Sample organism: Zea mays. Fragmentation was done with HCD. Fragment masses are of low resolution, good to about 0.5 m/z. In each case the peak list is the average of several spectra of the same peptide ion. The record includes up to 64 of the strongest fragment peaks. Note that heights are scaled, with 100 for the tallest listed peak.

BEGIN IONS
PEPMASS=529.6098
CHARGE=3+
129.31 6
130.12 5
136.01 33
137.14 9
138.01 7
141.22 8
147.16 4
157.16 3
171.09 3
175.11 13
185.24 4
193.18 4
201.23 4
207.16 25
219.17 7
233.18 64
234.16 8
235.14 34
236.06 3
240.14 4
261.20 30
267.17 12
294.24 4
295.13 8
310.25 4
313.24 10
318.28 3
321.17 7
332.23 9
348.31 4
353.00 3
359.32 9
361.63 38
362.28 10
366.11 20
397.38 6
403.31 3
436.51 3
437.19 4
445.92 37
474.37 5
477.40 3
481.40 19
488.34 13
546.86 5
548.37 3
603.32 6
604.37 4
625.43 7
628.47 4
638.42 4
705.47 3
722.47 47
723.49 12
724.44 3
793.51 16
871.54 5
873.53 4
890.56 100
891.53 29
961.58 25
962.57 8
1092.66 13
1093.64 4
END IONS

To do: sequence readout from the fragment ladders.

Precursor m/z = 529.6098, charge = 3+, neutral mass = 1585.808 Da.

In the y series, reading runs from the C-terminus and begins at water plus a proton (19.018):
y1 175.11: +156.09 = R
y3 359.32: +184.21 = possibly A + L/I, or P + S (order not shown)
y4 488.34: +129.02 = E
y5 625.43: +137.09 = H
y6 722.47: +97.04 = P
y7 793.51: +71.04 = A
y8 890.56: +97.05 = P
y9 961.58: +71.02 = A
y10 1092.66: +131.08 = M
Delta (MH+ - last y): 494.15 = an open gap

Reading from the N-terminal end, the b series starts at a proton (1.007):
b2 261.20: +260.19 = possibly E + M, or F + L/I, or L/I + M(+15.99), or P + Y (order not shown)
b3 332.23: +71.03 = A

From b 332.23, y 1092.66 and the neutral mass: 162.93 = Y

These steps get as far as <gap 260.19>AYMAPAPHE<gap 184.21>R, leaving the gaps open.

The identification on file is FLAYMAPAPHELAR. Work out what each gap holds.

FL weighs 260.152, for the gap of 260.19.
LA weighs 184.121, for the gap of 184.21.
Total: 1585.808 Da calculated, 1585.808 Da from the precursor.

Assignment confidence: 0.99
Matched peaks:
890.56	y8
233.18	a2
722.47	y6
361.63	y6^2
445.92	y8^2
136.01	immonium Y
261.20	b2
891.53	y8 isotope
961.58	y9
481.40	y9^2
793.51	y7
175.11	y1
488.34	y4
1092.66	y10
723.49	y6 isotope
313.24	y5^2
332.23	b3
359.32	y3
625.43	y5
397.38	y7^2
546.86	y10^2
628.47	y11^2
873.53	y8-NH3
1093.64	y10 isotope
157.16	y1-H2O
477.40	b4-H2O
705.47	y6-NH3